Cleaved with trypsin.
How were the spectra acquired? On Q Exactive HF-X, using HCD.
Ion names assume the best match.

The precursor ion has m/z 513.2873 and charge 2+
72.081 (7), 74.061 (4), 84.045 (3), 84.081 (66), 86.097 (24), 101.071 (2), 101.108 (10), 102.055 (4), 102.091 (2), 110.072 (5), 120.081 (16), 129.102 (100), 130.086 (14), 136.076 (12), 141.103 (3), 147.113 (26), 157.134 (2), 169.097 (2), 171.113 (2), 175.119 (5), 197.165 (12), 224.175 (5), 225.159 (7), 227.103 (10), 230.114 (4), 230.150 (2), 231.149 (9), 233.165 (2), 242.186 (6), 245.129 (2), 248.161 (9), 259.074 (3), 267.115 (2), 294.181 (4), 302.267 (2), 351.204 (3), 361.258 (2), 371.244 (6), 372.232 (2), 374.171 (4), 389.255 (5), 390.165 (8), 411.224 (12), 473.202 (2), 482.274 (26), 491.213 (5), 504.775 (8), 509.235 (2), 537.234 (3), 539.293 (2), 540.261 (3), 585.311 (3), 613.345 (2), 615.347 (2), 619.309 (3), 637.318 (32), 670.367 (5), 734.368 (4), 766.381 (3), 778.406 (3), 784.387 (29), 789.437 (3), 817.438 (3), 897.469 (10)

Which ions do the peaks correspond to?
147.113 = y1, 248.161 = y2, 411.224 = y3, 540.261 = y4, 637.318 = y5, 784.387 = y6, 897.469 = y7, 242.186 = b2, 389.255 = b3, 615.347 = b5, 778.406 = b6, 129.102 = y1-H2O, 130.086 = y1-NH3, 230.150 = y2-H2O, 619.309 = y5-H2O, 766.381 = y6-H2O, 224.175 = b2-H2O, 225.159 = b2-NH3, 371.244 = b3-H2O, 372.232 = b3-NH3, 101.108 = a1, 361.258 = a3, 504.775 = prec-NH3²⁺, 227.103 = int(PE), 245.129 = int(FP), 374.171 = int(FPE), 390.165 = int(PEY), 491.213 = int(PEYT), 537.234 = int(FPEY), 74.061 = immonium T, 84.045 = immonium E-H2O, 84.081 = immonium K-NH3, 86.097 = immonium L/I, 102.055 = immonium E, 120.081 = immonium F, 136.076 = immonium Y

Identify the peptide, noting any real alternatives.
KLFPEYTK (confidence 99%)